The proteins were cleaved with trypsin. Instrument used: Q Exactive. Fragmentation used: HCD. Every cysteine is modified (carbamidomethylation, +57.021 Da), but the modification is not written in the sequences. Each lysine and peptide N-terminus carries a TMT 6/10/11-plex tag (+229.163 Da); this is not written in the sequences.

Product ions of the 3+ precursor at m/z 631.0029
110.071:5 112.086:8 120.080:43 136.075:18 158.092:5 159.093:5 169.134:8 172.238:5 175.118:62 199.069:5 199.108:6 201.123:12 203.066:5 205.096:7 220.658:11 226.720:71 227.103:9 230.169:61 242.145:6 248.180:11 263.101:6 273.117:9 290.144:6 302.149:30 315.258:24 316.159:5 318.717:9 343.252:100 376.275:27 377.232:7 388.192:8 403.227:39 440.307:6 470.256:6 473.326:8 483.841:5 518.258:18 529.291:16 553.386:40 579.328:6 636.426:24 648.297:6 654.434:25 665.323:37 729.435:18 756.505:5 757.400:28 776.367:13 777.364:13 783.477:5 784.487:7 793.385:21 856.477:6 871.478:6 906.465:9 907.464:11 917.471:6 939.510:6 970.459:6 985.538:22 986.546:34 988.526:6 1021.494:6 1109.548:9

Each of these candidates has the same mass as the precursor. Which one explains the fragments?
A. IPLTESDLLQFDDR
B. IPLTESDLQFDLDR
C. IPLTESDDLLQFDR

It's B: IPLTESDLQFDLDR.

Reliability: 0.99
Peak identities: 343.252 (b1); 175.118 (y1); 230.169 (tag ion); 120.080 (imm. F); 553.386 (b3); 403.227 (y3); 665.323 (y5); 654.434 (b4); 636.426 (b4-H2O); 315.258 (a1); 985.538 (b7); 793.385 (y6); 518.258 (y4); 906.465 (y7); 273.117 (y2-NH3); 112.086 (imm. R-NH3); 388.192 (y6-H2O^2); 648.297 (y5-NH3); 242.145 (LQ internal); 263.101 (FD internal); 440.307 (b2); 290.144 (y2); 1021.494 (y8); 158.092 (y1-NH3); 203.066 (SD internal); 783.477 (b5)